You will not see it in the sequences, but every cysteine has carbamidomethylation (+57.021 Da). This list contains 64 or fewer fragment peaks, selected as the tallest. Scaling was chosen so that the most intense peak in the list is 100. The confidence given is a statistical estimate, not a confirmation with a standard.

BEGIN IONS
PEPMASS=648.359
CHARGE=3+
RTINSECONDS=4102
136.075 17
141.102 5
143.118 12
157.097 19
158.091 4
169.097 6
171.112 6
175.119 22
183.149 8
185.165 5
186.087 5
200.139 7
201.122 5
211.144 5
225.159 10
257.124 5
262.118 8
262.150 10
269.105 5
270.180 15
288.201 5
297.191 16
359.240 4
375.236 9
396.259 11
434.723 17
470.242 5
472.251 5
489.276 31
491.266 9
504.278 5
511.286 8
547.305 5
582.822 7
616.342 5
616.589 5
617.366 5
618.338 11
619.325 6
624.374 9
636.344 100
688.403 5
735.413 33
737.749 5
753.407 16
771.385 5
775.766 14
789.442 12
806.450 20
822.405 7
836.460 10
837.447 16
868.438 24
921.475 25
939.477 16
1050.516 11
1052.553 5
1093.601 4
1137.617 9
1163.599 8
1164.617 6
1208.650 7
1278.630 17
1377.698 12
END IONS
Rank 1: GVLPAKVDLEDAVFNISR 0.99
Calculated mass: 1942.0524 Da
Share of listed intensity explained: 68%
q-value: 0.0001
Observed mass: 1942.055 Da
Stretches of unproven order: G1-V2, P4-A5
Explained peaks:
141.102,internal-PA-CO
143.118,internal-AV-CO
157.097,b2
158.091,y1-NH3
169.097,internal-PA
171.112,internal-AV
175.119,y1
183.149,internal-LP-CO
200.139,internal-AK
201.122,internal-IS
211.144,internal-LP
262.118,internal-FN
262.150,y2
270.180,b3
297.191,internal-PAK
375.236,y3
396.259,internal-PAKV
472.251,y4-NH3
489.276,y4
511.286,internal-PAKVD
618.338,y5-H2O
624.374,internal-PAKVDL
636.344,y5
735.413,y6
753.407,y13(2+)
806.450,y7
837.447,y15(2+)
921.475,y8
1050.516,y9
1137.617,b11
1163.599,y10
1208.650,b12
1278.630,y11
1377.698,y12

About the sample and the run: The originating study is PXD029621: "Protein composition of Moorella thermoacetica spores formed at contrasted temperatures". The biological material was derived from Moorella thermoacetica ATCC 39073. Experimental condition: strain: ATCC 39073; material: spores; treatment: sporulation at 55 °C; medium: meat liver agar; extract: total spore protein extract. Cleavage enzyme: trypsin. For these measurements the instrument was Exactive Plus and fragmentation was done by HCD.